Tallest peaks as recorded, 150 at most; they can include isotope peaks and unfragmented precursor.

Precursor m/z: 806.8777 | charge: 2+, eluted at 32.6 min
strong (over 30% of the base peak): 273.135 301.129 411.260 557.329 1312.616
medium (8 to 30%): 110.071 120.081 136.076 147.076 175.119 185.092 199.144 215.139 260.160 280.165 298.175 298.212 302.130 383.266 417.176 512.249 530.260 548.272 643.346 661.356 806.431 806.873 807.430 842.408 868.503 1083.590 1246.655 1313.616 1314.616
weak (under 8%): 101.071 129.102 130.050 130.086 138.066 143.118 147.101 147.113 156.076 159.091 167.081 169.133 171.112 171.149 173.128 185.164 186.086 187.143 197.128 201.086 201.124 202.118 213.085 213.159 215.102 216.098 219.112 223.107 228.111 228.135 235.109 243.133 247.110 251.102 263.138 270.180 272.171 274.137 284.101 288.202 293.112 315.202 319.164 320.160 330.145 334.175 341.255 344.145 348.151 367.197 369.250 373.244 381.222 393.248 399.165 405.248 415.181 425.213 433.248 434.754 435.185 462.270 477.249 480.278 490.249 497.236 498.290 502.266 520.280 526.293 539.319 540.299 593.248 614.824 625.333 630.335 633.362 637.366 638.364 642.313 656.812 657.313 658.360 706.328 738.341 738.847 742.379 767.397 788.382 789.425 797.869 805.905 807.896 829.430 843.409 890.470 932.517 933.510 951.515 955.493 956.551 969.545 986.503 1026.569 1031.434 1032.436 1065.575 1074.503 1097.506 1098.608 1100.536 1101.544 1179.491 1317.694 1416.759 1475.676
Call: HYPDNSFDVIYSR 90%
Modified residues: none; Molecular formula: C73H101N19O23; Matched intensity: 28%; Bonds covered: 6 of 12; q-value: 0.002; Residues the ladder does not order: P3-D4, N5-D8, V9-I10, Y11-S12
Peak annotations: 175.119 y1; 425.213 y3; 637.366 y5; 1100.536 y9; 1312.616 y11; 656.812 y11^2+; 1475.676 y12; 738.341 y12^2+; 301.129 b2; 273.135 a2; 797.869 prec-H2O^2+; 806.873 prec^2+; 110.071 H immonium; 120.081 F immonium; 136.076 Y immonium; 274.137 a2 13C; 302.130 b2 13C; 638.364 y5 13C; 657.313 y11^2+ 13C; 738.847 y12^2+ 13C; 1101.544 y9 13C; 1313.616 y11 13C; 1314.616 y11 13C2

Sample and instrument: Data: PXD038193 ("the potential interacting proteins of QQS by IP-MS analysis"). Biological source: Arabidopsis thaliana. Conditions of this sample: material: anthers; time: flower stage 12-15; genotype: wild type; extract: anti-FLAG immunoprecipitation. The peptides result from digestion with trypsin. These are HCD spectra acquired on LTQ.